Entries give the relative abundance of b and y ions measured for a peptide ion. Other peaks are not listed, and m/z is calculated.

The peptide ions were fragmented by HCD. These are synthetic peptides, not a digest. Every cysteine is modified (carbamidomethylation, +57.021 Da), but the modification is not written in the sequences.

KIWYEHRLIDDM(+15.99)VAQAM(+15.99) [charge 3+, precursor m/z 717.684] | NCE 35
-----
(166.053, 100) y1
(237.090, 46) y2
(242.186, 6) b2
(428.266, 4) b3
(507.269, 3) b7++
(563.811, 3) b8++
(620.353, 4) b9++
(677.867, 8) b10++
(735.380, 29) b11++
(808.898, 37) b12++
(858.432, 10) b13++
(893.951, 10) b14++
-----

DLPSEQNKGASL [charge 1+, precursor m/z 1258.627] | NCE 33
-----
(219.134, 2) y2
(229.118, 6) b2
(326.171, 11) b3
(413.203, 6) b4
(475.287, 97) y5
(542.246, 10) b5
(589.330, 66) y6
(670.304, 17) b6
(717.389, 24) y7
(784.347, 16) b7
(846.432, 14) y8
(912.442, 9) b8
(933.464, 8) y9
(969.464, 39) b9
(1030.516, 100) y10
(1040.501, 39) b10
(1127.533, 13) b11
(1143.600, 26) y11
-----

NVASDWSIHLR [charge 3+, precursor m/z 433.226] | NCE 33
-----
(175.119, 32) y1
(213.135, 8) y3++
(214.119, 16) b2
(269.677, 2) y4++
(288.203, 29) y2
(313.193, 4) y5++
(406.232, 17) y6++
(425.262, 57) y3
(463.746, 8) y7++
(507.262, 9) y8++
(538.346, 37) y4
(542.780, 8) y9++
(625.378, 100) y5
(811.457, 35) y6
(926.484, 23) y7
(1013.516, 7) y8
-----

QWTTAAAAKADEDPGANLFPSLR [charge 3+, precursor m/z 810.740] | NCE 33
-----
(175.119, 23) y1
(288.203, 50) y2
(315.145, 13) b2
(472.288, 100) y4
(536.301, 30) y10++
(619.356, 55) y5
(732.440, 19) y6
(815.415, 11) y15++
(846.483, 38) y7
(850.934, 6) y16++
(886.452, 6) y17++
(917.520, 10) y8
(921.971, 7) y18++
(974.542, 21) y9
(1008.013, 8) y20++
(1058.537, 17) y21++
(1071.595, 99) y10
(1186.621, 16) y11
(1315.664, 9) y12
(1430.691, 15) y13
(1501.728, 18) y14
-----

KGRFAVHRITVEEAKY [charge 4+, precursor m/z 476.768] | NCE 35
-----
(182.081, 100) y1
(186.124, 1) b2
(280.669, 1) b5++
(310.176, 6) y2
(318.191, 1) b8+++
(330.203, 1) b6++
(342.225, 1) b3
(381.213, 4) y3
(389.568, 3) b10+++
(398.732, 1) b7++
(415.891, 1) y10+++
(422.591, 1) b11+++
(465.605, 5) b12+++
(508.620, 3) b13+++
(510.256, 2) y4
(532.299, 1) b14+++
(560.330, 2) b5
(583.849, 2) b10++
(592.657, 4) y15+++
(633.383, 3) b11++
(639.298, 2) y5
(672.867, 1) y11++
(697.904, 10) b12++
(762.426, 13) b13++
(797.944, 5) b14++
-----